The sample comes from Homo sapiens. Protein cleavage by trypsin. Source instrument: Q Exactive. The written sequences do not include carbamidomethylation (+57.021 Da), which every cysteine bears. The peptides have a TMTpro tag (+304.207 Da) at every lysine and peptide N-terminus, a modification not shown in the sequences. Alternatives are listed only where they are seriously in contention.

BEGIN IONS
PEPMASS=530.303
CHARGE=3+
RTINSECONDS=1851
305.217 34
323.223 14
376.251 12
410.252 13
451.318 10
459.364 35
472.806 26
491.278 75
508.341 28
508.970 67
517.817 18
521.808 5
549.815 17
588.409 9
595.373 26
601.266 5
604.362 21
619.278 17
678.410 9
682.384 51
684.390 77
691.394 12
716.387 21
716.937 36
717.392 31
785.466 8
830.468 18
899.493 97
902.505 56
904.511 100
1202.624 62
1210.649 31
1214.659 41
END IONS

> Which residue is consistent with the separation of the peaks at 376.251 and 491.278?
gap=115.027; residue=aspartate (D); residue mass=115.027

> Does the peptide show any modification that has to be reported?
Yes, specifically oxidation on M6.

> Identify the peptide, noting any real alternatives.
  ADLSRM(ox)SGK (confidence 99%)

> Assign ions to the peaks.
376.25 [b1], 451.32 [y1], 491.28 [b2], 508.34 [y2], 508.97 [p-CH4SO+++], 517.82 [y7-CH4SO++], 549.82 [y7++], 595.37 [y3], 604.36 [b3], 678.41 [y4-CH4SO], 691.39 [b4], 830.47 [b5-NH3]

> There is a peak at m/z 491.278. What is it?
m/z 491.278 is labelled b2, which refers to the first 2 residues (AD), charge 1+.

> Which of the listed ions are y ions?
y1, y2, y3 and y7.